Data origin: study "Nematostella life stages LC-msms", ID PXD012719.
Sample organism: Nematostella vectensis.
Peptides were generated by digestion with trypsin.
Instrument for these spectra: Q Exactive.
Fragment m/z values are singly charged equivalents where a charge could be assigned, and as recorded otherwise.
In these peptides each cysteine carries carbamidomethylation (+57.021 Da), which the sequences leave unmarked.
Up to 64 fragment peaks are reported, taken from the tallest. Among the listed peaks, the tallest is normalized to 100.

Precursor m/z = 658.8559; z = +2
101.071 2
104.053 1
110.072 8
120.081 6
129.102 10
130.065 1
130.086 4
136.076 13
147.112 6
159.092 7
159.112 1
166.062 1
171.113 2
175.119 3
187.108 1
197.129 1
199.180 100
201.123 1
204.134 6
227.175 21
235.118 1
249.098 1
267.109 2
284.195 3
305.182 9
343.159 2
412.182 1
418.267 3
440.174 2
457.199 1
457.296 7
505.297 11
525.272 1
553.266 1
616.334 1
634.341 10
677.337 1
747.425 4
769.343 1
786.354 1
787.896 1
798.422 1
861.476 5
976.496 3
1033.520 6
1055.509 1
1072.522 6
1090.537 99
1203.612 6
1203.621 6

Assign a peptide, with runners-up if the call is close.
IIGGDNLESLTGK [0.99]

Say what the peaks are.
129.102 y1-H2O; 130.086 y1-NH3; 147.112 y1; 171.113 internal IG; 187.108 y2-NH3; 199.180 a2; 201.123 internal SL; 204.134 y2; 227.175 b2; 284.195 b3; 305.182 y3; 343.159 internal DNL; 418.267 y4; 505.297 y5; 553.266 b6-NH3; 616.334 y6-H2O; 634.341 y6; 747.425 y7; 861.476 y8; 976.496 y9; 1033.520 y10; 1072.522 y11-H2O; 1090.537 y11; 1203.621 y12

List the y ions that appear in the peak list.
y1, y2, y3, y4, y5, y6, y7, y8, y9, y10, y11 and y12.